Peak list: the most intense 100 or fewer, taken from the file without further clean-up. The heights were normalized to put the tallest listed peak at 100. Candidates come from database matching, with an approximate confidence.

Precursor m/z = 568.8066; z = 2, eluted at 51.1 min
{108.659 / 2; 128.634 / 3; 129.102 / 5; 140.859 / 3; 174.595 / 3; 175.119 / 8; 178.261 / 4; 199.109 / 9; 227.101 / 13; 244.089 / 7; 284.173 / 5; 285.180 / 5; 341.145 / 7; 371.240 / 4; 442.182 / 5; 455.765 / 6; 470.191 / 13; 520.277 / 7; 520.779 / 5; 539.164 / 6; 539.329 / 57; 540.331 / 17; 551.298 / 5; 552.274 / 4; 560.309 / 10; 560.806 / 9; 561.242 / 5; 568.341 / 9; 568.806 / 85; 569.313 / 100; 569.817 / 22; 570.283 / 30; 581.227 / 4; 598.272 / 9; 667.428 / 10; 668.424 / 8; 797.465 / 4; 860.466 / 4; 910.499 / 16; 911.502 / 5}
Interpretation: PENEKPAPVR (0.99)
Modifications: none
Monoisotopic mass: 1135.5986 Da
Precursor error: +0.1 ppm
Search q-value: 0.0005
Neutral mass: 1135.599 Da
Peak identities: 568.806 [precursor++], 539.329 [y5+], 540.331 [y5+ iso1], 910.499 [y8+], 470.191 [b4+], 227.101 [b2+], 667.428 [y6+], 199.109 [a2+], 598.272 [b5+], 175.119 [y1+], 341.145 [b3+], 520.277 [y9++], 455.765 [y8++], 520.779 [y9++ iso1], 911.502 [y8+ iso1], 371.240 [y3+]

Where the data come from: Sample details: organism: Saccharomyces cerevisiae. Digestion enzyme: trypsin. Frag. method: HCD.